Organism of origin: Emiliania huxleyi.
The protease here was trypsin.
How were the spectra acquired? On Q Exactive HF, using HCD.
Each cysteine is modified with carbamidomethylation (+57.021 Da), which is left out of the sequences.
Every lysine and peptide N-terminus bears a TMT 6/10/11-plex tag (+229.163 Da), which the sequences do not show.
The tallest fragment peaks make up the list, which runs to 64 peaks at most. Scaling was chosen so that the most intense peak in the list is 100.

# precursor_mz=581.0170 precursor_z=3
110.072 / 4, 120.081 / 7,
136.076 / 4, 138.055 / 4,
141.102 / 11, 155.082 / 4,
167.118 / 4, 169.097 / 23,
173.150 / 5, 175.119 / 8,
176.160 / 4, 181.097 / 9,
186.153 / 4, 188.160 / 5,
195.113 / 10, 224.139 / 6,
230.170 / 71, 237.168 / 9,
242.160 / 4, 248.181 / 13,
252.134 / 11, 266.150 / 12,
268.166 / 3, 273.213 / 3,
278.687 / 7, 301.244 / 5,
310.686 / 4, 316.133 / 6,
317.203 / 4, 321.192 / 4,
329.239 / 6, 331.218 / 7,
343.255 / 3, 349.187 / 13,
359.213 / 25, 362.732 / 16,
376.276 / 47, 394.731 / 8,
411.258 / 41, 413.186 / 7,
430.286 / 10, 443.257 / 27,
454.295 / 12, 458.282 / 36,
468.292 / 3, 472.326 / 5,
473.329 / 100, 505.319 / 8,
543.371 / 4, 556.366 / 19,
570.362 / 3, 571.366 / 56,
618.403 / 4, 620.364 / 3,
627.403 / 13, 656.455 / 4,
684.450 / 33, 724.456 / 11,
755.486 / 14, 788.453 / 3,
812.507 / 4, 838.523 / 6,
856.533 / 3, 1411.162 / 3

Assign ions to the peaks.
y1 +K: 376.276
y2 +P: 473.329
y2++: 237.168
y3 +M[Oxidation]: 620.364
y3++: 310.686
y5 +PA: 788.453
y5++: 394.731
y6++ +P: 443.257
b1 +E: 359.213
b2 +V: 458.282
b3 +L: 571.366
b4 +L: 684.450
b5 +A: 755.486
b6 +T: 856.533
y3-CH4SO: 556.366
y3-CH4SO++: 278.687
y4-CH4SO: 627.403
y5-CH4SO: 724.456
y5-CH4SO++: 362.732
y6-CH4SO++: 411.258
b6-H2O: 838.523
a1: 331.218
a2: 430.286
a3: 543.371
a4: 656.455
internal PA-CO: 141.102
internal PP-CO: 167.118
internal PA: 169.097
internal PP: 195.113
internal PPA: 266.150
internal PAM[Oxidation]: 316.133
internal PPAM[Oxidation]: 413.186
intact tag: 230.170

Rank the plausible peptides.
EVLLATPPAM[Oxidation]PK
Confidence in the match: secure

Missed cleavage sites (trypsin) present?
Missed cleavages: none.

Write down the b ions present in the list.
b1, b2, b3, b4, b5 and b6.

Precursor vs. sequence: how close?
The calculated m/z comes out at 581.0160, for an error of +1.7 ppm.

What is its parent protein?
Ribosomal protein (EMIHUDRAFT_468608, R1F730), residues 152 to 163.